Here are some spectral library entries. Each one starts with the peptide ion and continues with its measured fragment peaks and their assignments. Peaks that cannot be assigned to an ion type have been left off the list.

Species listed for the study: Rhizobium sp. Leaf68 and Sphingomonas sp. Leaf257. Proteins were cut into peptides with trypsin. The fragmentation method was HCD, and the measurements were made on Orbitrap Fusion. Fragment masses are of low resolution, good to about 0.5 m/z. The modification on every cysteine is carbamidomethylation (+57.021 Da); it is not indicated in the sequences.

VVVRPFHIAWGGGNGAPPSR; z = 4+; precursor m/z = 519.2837
159.11/3% <immonium W>
175.14/7% <y1+>
199.18/4% <b2+>
228.75/33% <y4++>
359.23/25% <y3+>
418.38/22% <b7++>
438.28/6% <y4-H2O+>
439.23/7% <y4-NH3+>
454.35/4% <b4+>
456.29/100% <y4+>
457.27/14% <y4+ isotope>
474.94/12% <b8++>
510.47/24% <b9++>
516.78/15% <b15+++>
603.47/6% <b10++>
631.91/13% <b11++>
660.60/11% <b12++>
689.05/18% <y14++ or b13++>
746.05/8% <b14++>
774.57/39% <b15++>
835.55/11% <b7+>
836.54/3% <b7+ isotope>
920.65/3% <a8+>
948.65/7% <b8+>
1019.70/10% <b9+>
1020.71/3% <b9+ isotope>
Reliability: very high, 99%

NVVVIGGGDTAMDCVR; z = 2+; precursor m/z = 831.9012
175.16/5% <y1+>
186.10/27% <a2+>
214.10/55% <b2+>
285.17/7% <a3+>
313.19/100% <b3+>
384.18/4% <a4+>
395.17/4% <b4-NH3+>
412.23/36% <b4+>
413.13/7% <b4+ isotope>
434.23/8% <y3+>
525.35/5% <b5+>
531.32/4% <y4-H2O+>
549.25/5% <y4+>
626.40/11% <y12++>
639.37/3% <b7+>
680.30/6% <y5+>
681.25/3% <y5+ isotope>
834.45/3% <y7-H2O+>
852.36/11% <y7+>
1024.46/7% <y9+>
1025.51/4% <y9+ isotope>
1081.43/13% <y10+>
1082.45/3% <y10+ isotope>
1138.50/18% <y11+>
1139.56/6% <y11+ isotope>
Reliability: very high, 99%